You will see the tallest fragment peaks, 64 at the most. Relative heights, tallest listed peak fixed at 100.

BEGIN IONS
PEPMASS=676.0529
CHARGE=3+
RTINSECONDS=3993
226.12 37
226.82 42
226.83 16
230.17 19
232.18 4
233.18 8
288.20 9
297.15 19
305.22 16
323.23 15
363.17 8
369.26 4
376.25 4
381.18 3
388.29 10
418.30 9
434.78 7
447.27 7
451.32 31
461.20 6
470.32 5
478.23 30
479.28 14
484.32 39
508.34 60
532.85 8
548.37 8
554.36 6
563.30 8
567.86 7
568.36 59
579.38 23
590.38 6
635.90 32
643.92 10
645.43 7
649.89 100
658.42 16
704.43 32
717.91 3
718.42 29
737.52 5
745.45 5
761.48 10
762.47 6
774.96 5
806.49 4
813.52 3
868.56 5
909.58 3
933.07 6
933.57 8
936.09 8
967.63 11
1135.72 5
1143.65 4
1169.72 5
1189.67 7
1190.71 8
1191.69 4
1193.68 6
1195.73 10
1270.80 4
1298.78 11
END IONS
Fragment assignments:
  297.15 internal PQA
  305.22 tag ion
  363.17 y3-H2O
  369.26 b1^2
  381.18 y3
  434.78 b2^2
  461.20 y4-NH3
  478.23 y4
  484.32 b3^2
  568.36 b5^2
  649.89 b6^2
  718.42 b7^2
  737.52 b1
  774.96 b8^2
  868.56 b2
  967.63 b3
  1135.72 b5
  1298.78 b6
Top hit: [+304.2071]-K[+304.2071]MVPAYHLPQAY
Match confidence: 99%
Alternative assignments: nothing close
Modifications: a TMTpro tag on the N-terminus and a TMTpro tag on K1
Calculated monoisotopic mass: 2025.1367 Da
Precursor mass error: +0.1 ppm
Intensity explained: 40%
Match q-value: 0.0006
Source protein: Long-chain-fatty-acid--CoA ligase (fadD, Q6MM42)
Position in protein: 173-184
Protein's organism: Bdellovibrio bacteriovorus
Precursor neutral mass: 2025.137 Da
Stretches of unproven order: P4-A5, Q10-Y12

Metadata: For digestion, trypsin was used. These spectra were measured on Orbitrap Fusion Lumos.